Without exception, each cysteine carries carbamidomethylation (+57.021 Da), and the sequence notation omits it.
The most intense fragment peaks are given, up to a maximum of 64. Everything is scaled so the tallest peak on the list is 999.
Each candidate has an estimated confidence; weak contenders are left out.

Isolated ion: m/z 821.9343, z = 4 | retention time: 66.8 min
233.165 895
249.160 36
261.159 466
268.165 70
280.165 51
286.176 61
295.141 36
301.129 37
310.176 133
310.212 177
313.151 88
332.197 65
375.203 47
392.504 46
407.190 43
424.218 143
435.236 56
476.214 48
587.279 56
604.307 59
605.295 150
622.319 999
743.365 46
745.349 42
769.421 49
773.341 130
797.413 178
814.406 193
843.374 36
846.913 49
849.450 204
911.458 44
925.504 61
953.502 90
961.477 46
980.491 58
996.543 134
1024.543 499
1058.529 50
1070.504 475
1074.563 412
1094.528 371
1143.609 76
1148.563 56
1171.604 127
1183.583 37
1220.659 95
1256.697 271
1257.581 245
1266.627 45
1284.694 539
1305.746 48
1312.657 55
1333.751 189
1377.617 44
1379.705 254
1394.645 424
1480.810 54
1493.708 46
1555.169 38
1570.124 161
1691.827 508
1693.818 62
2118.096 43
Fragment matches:
y5	622.32
a2	233.17
b12	1284.69
y15	1691.83
b2	261.16
y12	1394.65
b10	1074.56
y10	1094.53
a12	1256.70
y11	1257.58
y8	849.45
internal IPV	310.21
y5-NH3	605.30
y3	424.22
y2	310.18
b11	1171.60
internal PTN	313.15
a11	1143.61
internal GIP	268.17
b3	332.20
y5-H2O	604.31
y9	980.49
internal PTVH	435.24
b14	1480.81
internal PTNY	476.21
internal FAGV	375.20
y13	1493.71
y12-NH3	1377.62
y3-NH3	407.19
internal HY	301.13
internal PTN-H2O	295.14
Peptide candidates: {"IFAGVDVTRDPIPVLPTVHYNMGGIPTNYK": "high, 99%"}
Molecular formula: C151H234N38O42S; Matched intensity: 67%; Cleavages seen: 16 of 29; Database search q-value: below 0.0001; Protein match: Succinate dehydrogenase [ubiquinone] flavoprotein subunit, mitochondrial (G4LY63); Location: 372-401; Organism: Schistosoma mansoni; Measured neutral mass: 3283.708 Da; Residues the ladder does not order: I1-F2, G4-D10, P13-V14, P16-T17, G23-I25, P26-T27, Y29-K30

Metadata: The specimen is from Schistosoma mansoni. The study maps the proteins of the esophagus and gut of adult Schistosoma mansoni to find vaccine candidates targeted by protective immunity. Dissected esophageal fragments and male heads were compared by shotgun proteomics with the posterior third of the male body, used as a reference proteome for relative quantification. The sample: material: esophageal fragment; time: adult, 45 days after mouse infection. Digestion: trypsin.